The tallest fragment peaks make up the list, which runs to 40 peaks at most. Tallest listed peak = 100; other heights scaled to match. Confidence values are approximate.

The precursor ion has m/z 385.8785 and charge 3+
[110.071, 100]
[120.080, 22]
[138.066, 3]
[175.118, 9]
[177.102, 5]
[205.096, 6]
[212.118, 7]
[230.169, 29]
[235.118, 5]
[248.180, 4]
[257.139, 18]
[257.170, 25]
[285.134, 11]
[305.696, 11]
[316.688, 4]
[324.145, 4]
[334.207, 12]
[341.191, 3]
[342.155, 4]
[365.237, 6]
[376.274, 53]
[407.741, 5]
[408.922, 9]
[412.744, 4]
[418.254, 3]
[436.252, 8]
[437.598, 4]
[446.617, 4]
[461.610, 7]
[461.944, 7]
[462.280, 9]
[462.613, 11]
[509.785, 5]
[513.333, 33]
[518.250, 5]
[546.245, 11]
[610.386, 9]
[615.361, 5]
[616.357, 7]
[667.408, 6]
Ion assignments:
imm(H)	110.071
imm(F)	120.080
int FG-CO	177.102
int FG	205.096
tag ion	230.169
int PH	235.118
a2	257.139
y2++	257.170
b2	285.134
y3++	305.696
b3-H2O	324.145
y4++	334.207
b3	342.155
y1	376.274
y5++	407.741
y6++	436.252
y7++	509.785
y2	513.333
a5	518.250
b5	546.245
y3	610.386
y4	667.408
Match: HFGFGPHK(tmt) [0.99]
Matched intensity: 79%
Bonds covered: 7 of 7
Source protein: Ribosomal protein L18-like protein (CTHT_0045230, G0S9B5)
Taxon: Chaetomium thermophilum
Neutral mass: 1154.614 Da
Order not fixed by the main ion series: none

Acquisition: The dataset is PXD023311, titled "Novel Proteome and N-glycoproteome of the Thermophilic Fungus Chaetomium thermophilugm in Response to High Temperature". The biological material was derived from Thermochaetoides thermophila. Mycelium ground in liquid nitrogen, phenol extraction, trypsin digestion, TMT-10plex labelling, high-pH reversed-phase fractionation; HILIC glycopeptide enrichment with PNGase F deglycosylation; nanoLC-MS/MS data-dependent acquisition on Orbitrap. Experimental condition: strain: CGMCC 3.17990; material: mycelium; medium: CCM medium; time: 3 days growth; temperature: 30, 50 and 55 °C mixed in one TMT set; fraction: 12. The digesting enzyme was trypsin. Instrument: Q Exactive Plus, HCD.